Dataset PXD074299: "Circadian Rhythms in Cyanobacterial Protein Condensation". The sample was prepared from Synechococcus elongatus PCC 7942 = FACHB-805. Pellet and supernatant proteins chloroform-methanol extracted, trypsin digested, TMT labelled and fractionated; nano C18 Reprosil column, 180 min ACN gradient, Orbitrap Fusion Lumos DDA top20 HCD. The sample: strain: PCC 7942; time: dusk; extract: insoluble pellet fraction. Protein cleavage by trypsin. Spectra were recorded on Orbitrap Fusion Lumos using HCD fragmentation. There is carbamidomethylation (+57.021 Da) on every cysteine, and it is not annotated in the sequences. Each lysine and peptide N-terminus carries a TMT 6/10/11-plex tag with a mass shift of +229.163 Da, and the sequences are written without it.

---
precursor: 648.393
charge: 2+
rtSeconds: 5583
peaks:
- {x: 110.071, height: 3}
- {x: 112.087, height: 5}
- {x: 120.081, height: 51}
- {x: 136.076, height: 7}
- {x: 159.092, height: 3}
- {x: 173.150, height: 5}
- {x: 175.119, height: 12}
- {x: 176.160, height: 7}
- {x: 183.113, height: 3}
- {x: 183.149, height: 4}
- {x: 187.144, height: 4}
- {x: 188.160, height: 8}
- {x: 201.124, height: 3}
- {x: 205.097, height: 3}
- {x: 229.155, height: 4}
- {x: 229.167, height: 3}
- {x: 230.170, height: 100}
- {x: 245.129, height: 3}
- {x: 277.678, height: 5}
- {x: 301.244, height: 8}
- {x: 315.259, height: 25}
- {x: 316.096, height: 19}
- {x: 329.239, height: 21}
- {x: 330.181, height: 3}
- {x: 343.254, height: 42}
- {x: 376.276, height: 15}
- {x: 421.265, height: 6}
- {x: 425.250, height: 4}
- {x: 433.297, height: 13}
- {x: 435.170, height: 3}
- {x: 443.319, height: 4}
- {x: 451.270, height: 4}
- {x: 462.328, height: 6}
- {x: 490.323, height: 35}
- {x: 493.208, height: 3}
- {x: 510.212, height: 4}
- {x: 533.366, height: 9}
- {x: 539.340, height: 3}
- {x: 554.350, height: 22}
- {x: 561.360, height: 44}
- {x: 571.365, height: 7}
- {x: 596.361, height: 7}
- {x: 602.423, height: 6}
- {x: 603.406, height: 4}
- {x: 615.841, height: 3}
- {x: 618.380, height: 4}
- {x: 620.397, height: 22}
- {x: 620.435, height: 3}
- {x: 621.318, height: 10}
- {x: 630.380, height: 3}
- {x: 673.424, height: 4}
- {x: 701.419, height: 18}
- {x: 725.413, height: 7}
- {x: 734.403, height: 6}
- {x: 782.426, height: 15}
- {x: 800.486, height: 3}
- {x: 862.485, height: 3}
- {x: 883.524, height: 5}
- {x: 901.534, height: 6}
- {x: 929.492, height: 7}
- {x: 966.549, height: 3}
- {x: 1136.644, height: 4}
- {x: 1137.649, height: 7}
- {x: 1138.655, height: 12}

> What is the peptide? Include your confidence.
LFADMLK
Match confidence: firm

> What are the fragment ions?
376.28 [y1], 620.40 [y3], 343.25 [b1], 490.32 [b2], 561.36 [b3], 315.26 [a1], 462.33 [a2], 533.37 [a3], 120.08 [immonium F], 230.17 [tag ion]

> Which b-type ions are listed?
b1, b2 and b3.